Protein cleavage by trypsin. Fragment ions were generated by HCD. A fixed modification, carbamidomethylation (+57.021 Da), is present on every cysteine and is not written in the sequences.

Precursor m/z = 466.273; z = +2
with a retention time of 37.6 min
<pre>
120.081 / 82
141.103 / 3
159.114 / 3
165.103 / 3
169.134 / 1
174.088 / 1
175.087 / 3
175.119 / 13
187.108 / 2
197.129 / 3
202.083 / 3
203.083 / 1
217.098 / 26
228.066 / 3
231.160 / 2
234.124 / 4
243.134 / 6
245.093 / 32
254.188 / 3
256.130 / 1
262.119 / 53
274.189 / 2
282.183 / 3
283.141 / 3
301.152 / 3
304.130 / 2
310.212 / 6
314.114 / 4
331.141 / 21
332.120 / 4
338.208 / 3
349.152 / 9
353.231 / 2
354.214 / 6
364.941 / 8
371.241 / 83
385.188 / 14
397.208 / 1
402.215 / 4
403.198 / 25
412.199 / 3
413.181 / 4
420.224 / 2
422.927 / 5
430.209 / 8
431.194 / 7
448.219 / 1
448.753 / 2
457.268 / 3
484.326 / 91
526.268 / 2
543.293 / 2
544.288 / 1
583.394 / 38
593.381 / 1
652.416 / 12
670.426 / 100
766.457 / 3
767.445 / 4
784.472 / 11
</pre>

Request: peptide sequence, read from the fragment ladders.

The precursor ion (m/z 466.273, charge 2+) has a neutral mass of 930.531 Da.

With water plus a proton (19.018) as the starting point, the y ladder from the C-terminus reads:
y1 175.119: +156.101 = R
y2 274.189: +99.070 = V
y3 371.241: +97.052 = P
y4 484.326: +113.085 = L/I
y5 583.394: +99.068 = V
y6 670.426: +87.032 = S
y7 784.472: +114.046 = N
From the final y ion to the full peptide (MH+): 147.07 = F

b series, read from the N-terminus, beginning at a proton (1.007):
b2 262.119: +261.112 = a gap consistent with F + N
b3 349.152: +87.033 = S
b4 448.219: +99.067 = V

This spectrum was matched to FNSVIPVR, which has a computed mass of 930.529 Da. The ladders do not distinguish L from I.

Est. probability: 99%
Fragment annotation: F immonium (120.081); SV-CO internal (159.114); PV-CO internal (169.134); NS-CO internal (174.088); y1 (175.119); SV internal (187.108); PV internal (197.129); NS internal (202.083); a2 (234.124); b2-NH3 (245.093); b2 (262.119); y2 (274.189); NSV-H2O internal (283.141); NSV internal (301.152); VIP internal (310.212); b3-H2O (331.141); b3 (349.152); y3-H2O (353.231); y3-NH3 (354.214); y3 (371.241); a4 (420.224); b4-H2O (430.209); b4-NH3 (431.194); b4 (448.219); precursor-H2O++ (457.268); y4 (484.326); b5-H2O (543.293); y5 (583.394); y6-H2O (652.416); y6 (670.426); y7-H2O (766.457); y7-NH3 (767.445); y7 (784.472)